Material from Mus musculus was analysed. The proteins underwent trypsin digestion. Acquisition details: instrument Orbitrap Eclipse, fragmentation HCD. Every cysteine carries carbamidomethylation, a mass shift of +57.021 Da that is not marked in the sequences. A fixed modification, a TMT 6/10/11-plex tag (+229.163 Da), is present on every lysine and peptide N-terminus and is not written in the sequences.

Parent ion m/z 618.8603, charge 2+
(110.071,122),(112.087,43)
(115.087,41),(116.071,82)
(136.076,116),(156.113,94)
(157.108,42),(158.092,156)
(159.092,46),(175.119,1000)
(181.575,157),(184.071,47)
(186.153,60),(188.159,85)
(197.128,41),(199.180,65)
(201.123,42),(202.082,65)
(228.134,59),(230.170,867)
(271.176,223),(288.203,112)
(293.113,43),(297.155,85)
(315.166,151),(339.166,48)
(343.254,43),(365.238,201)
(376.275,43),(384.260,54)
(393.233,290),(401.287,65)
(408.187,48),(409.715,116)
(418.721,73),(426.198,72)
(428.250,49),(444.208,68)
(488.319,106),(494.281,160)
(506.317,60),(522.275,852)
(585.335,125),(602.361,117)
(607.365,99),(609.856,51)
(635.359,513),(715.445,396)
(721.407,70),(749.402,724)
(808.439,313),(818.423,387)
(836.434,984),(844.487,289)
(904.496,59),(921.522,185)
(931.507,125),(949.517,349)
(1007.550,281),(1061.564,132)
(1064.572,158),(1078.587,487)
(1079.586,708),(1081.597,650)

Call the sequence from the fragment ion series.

The neutral mass is 1235.706 Da for the 2+ precursor at m/z 618.8603.

The y-ion series, read from the C-terminus, with a start of 19.018 (water plus a proton):
y1 175.119: +156.101 = R
y2 288.203: +113.084 = L/I
y3 401.287: +113.084 = L/I
y4 488.319: +87.032 = S
y5 602.361: +114.042 = N
y6 715.445: +113.084 = L/I
y7 844.487: +129.042 = E
Whole peptide (MH+) minus the last y ion: 392.23 = Y with the terminal +229.16

The b ions, taken from the N-terminus, build up from a proton (1.007):
b1 393.233: +392.226 = Y with the terminal +229.16
b2 522.275: +129.042 = E
b3 635.359: +113.084 = L/I
b4 749.402: +114.043 = N
b5 836.434: +87.032 = S
b6 949.517: +113.083 = L/I
From the last b ion up to MH+ less water: 269.19 = a gap (could be L/I + R, in either order)

Answer: the peptide is YEINSLIR, with calculated mass 1235.708 Da. Note that the steps do not separate L from I.

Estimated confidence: 99%
Annotation: imm. R-17 at 112.09, imm. Y at 136.08, y1-18 at 157.11, y1-17 at 158.09, y1 at 175.12, NS-18 internal at 184.07, SL internal at 201.12, NS internal at 202.08, IN internal at 228.13, cleaved tag at 230.17, y2-17 at 271.18, y2 at 288.20, INS-18 internal at 297.16, INS internal at 315.17, a1 at 365.24, y3-17 at 384.26, b1 at 393.23, y3 at 401.29, INSL internal at 428.25, EINS internal at 444.21, y4 at 488.32, a2 at 494.28, b2 at 522.28, y5-17 at 585.34, y5 at 602.36, a3 at 607.37, precursor-18^2 at 609.86, b3 at 635.36, y6 at 715.45, a4 at 721.41, b4 at 749.40, a5 at 808.44, b5-18 at 818.42, b5 at 836.43, y7 at 844.49, a6 at 921.52, b6-18 at 931.51, b6 at 949.52